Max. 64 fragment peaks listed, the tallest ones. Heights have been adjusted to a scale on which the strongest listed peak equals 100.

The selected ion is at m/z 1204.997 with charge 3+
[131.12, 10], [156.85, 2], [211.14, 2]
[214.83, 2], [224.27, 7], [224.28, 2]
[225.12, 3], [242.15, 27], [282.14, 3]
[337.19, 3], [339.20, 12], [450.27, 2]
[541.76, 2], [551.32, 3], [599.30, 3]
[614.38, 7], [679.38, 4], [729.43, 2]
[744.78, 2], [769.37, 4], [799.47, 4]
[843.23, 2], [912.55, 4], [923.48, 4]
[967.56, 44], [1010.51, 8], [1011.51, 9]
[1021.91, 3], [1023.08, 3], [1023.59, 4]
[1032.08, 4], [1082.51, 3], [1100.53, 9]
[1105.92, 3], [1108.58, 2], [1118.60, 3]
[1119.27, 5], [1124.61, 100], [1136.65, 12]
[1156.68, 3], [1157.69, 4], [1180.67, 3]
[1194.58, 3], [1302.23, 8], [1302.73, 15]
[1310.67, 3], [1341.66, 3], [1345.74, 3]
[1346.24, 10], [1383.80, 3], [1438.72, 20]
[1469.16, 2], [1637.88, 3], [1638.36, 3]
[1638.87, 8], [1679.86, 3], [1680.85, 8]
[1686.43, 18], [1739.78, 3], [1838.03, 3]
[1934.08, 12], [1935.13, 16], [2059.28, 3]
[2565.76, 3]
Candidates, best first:
#1 LQPPSGTELSPFSPIQPPAAITQVMLLANPLKEK | good
Modifications: none
Elemental formula: C165H270N40O48S
Theoretical neutral mass: 3611.9637 Da
Bond coverage: 12 of 33
Protein: ADP-ribosylation factor-binding protein GGA3 (GGA3, Q9NZ52)
Location: 656-689
Measured neutral mass: 3611.969 Da
Residues the ladder does not order: L1-Q2, P4-L9, P11-S13, I15-Q16, P17-T22, Q23-V24, M25-L26, A28-N29, P30-K34
Peaks accounted for: 614.38 [y5]; 799.47 [y7]; 912.55 [y8]; 1156.68 [y10]; 1383.80 [y12]; 1934.08 [y18]; 967.56 [y18^2]; 1136.65 [y21^2]; 1302.23 [y24^2]; 1345.74 [y25^2]; 1637.88 [y31^2]; 1686.43 [y32^2]; 1124.61 [y32^3]; 242.15 [b2]; 339.20 [b3]; 923.48 [b9]; 1010.51 [b10]; 1341.66 [b13]; 1438.72 [b14]; 1679.86 [b16]; 1023.08 [y19-NH3^2]; 225.12 [b2-NH3]; 211.14 [internal PI]; 282.14 [internal PPS]; 337.19 [internal PPAA]; 450.27 [internal PPAAI]; 551.32 [internal PPAAIT]; 1011.51 [b10 M+1]; 1023.59 [y19-NH3^2 M+1]; 1157.69 [y10 M+1]; 1302.73 [y24^2 M+1]; 1346.24 [y25^2 M+1]

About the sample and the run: The material is from Homo sapiens. Sample details: material: cells; strain: 143B.TK- and its rho0 derivative (mixed); method: SILAC labelling, Q Exactive; silac mix: rho0 cells versus parental 143B.TK- cells. Enzyme used for proteolysis: trypsin. Peptide fragmentation: HCD.